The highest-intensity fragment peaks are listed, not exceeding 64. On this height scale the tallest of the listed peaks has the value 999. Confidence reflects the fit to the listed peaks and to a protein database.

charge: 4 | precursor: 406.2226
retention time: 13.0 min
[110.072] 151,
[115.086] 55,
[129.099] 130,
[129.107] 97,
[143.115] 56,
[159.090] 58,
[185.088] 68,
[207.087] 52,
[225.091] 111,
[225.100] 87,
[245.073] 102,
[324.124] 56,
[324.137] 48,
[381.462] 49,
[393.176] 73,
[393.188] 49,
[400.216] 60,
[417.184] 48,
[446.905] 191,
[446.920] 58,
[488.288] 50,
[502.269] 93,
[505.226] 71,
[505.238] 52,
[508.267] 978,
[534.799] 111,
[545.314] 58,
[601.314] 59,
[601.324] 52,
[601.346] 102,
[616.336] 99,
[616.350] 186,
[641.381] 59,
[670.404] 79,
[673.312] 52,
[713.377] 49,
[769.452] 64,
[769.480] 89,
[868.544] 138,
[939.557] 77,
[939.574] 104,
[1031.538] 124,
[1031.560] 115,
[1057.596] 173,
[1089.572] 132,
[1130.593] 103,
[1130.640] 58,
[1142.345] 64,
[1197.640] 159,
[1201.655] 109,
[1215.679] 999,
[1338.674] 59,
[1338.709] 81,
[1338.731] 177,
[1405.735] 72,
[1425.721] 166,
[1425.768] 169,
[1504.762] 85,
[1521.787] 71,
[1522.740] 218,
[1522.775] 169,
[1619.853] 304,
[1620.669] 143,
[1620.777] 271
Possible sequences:
#1 VPSHAVVARTVGGKED [0.99]
Mods: none | Backbone bonds with an ion: 8 of 15 | Protein match: Serotransferrin (TF, Q29443) | Residues: 269-284 | Protein's organism: Bos taurus | Residues whose order the peaks leave open: V7-V11, K14-D16
Peak annotations: 110.072 = Imm-H, 245.073 = y2-H2O, 393.188 = PSHA internal, 446.905 = y13+++, 505.226 = y5, 508.267 = y15+++, 601.324 = y12++, 616.350 = b13++, 713.377 = y14++, 1031.538 = y10, 1130.593 = y11, 1201.655 = y12, 1338.709 = y13, 1425.768 = y14, 1504.762 = y15-H2O, 1522.775 = y15

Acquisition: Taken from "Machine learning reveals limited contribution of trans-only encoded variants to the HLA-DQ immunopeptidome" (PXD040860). The sample was taken from Homo sapiens. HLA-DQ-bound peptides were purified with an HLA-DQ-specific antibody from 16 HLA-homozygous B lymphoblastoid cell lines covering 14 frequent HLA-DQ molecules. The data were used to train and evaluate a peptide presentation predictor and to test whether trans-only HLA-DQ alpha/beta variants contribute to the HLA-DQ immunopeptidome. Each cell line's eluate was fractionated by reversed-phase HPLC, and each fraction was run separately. Keep in mind that nobody digested this sample with a protease before measuring it. Acquisition was done on TripleTOF 5600.